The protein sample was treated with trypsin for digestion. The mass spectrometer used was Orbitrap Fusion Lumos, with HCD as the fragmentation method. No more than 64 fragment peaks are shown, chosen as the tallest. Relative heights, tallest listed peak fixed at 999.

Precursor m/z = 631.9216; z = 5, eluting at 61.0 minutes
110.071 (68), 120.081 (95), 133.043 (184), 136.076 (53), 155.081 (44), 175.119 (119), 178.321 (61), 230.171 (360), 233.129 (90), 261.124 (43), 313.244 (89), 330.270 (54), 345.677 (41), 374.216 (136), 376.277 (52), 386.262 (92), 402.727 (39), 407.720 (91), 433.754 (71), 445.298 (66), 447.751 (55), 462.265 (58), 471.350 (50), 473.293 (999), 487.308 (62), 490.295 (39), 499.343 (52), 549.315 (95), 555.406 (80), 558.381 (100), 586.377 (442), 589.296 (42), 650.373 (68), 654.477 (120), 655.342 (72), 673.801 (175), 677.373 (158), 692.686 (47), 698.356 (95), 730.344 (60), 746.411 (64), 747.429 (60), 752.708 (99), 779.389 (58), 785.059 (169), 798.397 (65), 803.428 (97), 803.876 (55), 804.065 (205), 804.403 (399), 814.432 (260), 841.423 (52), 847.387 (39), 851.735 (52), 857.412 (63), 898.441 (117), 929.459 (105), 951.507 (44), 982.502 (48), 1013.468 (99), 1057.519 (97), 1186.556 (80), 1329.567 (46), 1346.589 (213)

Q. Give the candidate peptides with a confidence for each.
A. DK[+229.1629]LC[+57.0215]GPYEK[+229.1629]FIC[+57.0215]EQDHQNFLR [0.99]

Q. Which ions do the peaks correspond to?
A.
b2	473.293
b3	586.377
y17^3 13C	804.403
tag ion	230.171
y6	814.432
y10	1346.589
y17^3	804.065
C(cam) immonium	133.043
y10^2	673.801
y16^3	785.059
y5	677.373
y1	175.119
y7	929.459
a3	558.381
y15^3	752.708
b5	803.428
y8	1057.519
y14^3	698.356
F immonium	120.081
y4	549.315
y6^2	407.720
internal PY-CO	233.129
y9	1186.556
y13^3	655.342
H immonium	110.071
internal YEK[+229.1629]	650.373
a2	445.298
b4	746.411
y18^3	857.412
internal EK[+229.1629]	487.308
internal PYEK[+229.1629]	747.429
y11^2	730.344
y12^2	803.876
Y immonium	136.076
internal K[+229.1629]L	471.350
y13^2	982.502
y10-NH3	1329.567
internal GP	155.081
internal PY	261.124

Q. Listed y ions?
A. y1, y4, y5, y6, y7, y8, y9, y10, y11, y12, y13, y14, y15, y16, y17 and y18.

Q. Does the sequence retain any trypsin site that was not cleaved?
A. It contains 2, located after K2 and K9.